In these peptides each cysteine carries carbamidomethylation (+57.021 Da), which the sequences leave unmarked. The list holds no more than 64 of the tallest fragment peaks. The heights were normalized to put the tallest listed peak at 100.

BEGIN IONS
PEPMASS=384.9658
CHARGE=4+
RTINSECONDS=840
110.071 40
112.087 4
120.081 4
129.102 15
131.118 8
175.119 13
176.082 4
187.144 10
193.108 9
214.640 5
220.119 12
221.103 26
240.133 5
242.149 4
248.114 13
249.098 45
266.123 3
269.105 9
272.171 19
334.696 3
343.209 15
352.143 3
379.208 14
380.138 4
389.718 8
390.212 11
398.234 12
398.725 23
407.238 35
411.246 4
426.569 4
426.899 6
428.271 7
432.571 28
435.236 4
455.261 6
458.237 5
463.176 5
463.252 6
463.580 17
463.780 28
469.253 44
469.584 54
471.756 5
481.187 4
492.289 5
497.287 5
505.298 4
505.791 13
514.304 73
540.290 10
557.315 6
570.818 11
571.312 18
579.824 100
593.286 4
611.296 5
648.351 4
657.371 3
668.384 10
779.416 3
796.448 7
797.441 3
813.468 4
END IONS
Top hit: LQHMTIQKERPR
Match probability: 0.99
Other candidates: none close
Modified residues: none
Monoisotopic mass: 1535.8355 Da
Precursor mass error: -0.9 ppm
Explained intensity: 60%
Measured neutral mass: 1535.834 Da
Stretches of unproven order: L1-Q2
Fragment annotation: {"579.82": "y9(2+)", "514.30": "y8(2+)", "110.07": "imm(H)", "407.24": "y6(2+)", "432.57": "y10(3+)", "463.78": "y7(2+)", "398.73": "y6-17(2+)", "272.17": "y2", "571.31": "y9-17(2+)", "343.21": "y5(2+)", "379.21": "b3", "175.12": "y1", "505.79": "y8-17(2+)", "398.23": "y6-18(2+)", "570.82": "y9-18(2+)", "540.29": "y4-17", "668.38": "y5-17", "269.11": "internal HM", "796.45": "y6-17", "428.27": "y3", "557.32": "y4", "611.30": "b5", "214.64": "y3(2+)", "112.09": "imm(R-17)", "411.25": "y3-17", "593.29": "b5-18", "242.15": "b2", "813.47": "y6", "505.30": "y8-18(2+)", "648.35": "y10(2+)", "334.70": "y5-17(2+)", "266.12": "internal QH"}

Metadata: The fragments were produced by HCD. Material: synthetic peptides.